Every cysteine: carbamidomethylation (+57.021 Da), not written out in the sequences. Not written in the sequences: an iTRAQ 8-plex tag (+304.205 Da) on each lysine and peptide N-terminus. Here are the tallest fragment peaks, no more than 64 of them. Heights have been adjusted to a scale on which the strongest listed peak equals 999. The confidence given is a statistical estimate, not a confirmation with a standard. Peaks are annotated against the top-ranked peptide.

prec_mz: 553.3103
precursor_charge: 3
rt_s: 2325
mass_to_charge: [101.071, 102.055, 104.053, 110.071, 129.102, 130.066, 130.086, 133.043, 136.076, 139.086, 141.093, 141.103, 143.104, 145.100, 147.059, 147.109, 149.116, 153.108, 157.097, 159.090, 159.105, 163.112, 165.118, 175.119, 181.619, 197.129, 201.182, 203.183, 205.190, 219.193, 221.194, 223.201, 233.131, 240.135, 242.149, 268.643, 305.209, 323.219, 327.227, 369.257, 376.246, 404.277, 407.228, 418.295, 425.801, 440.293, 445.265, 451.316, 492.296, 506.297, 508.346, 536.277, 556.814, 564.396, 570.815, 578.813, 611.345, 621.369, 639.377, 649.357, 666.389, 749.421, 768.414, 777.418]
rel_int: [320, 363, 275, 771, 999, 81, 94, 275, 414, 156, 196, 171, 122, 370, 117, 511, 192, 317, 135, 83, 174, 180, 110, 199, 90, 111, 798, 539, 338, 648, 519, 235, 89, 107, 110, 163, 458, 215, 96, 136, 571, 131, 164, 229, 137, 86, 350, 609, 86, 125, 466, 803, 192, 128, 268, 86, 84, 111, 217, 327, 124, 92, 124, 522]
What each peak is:
451.316  y1 +K
639.377  y3 +MG
768.414  y4 +E
376.246  b1 +A
536.277  b2 +C
649.357  b3 +L
777.418  b4 +Q
621.369  a3
749.421  a4
101.071  Q immonium
102.055  E immonium
104.053  M immonium
133.043  C(cam) immonium
305.209  whole tag
Peptide: ACLQIEMGK
How sure: firm, 99%
PTMs: only the fixed ones; Chemical formula: C57[13C]14H124N18[15N]2O20S2; Calculated mass: 1656.9153 Da; Mass error: -3.7 ppm; Explained intensity: 29%; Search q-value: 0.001; Precursor neutral mass: 1656.909 Da; Stretches of unproven order: M7-G8

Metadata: Source organism: Capra hircus. Sample details: strain: Anhui white goat; material: ovary; itraq mix: prepubertal and pubertal ovaries. Protease used: trypsin. What were the spectra measured on? Q Exactive HF.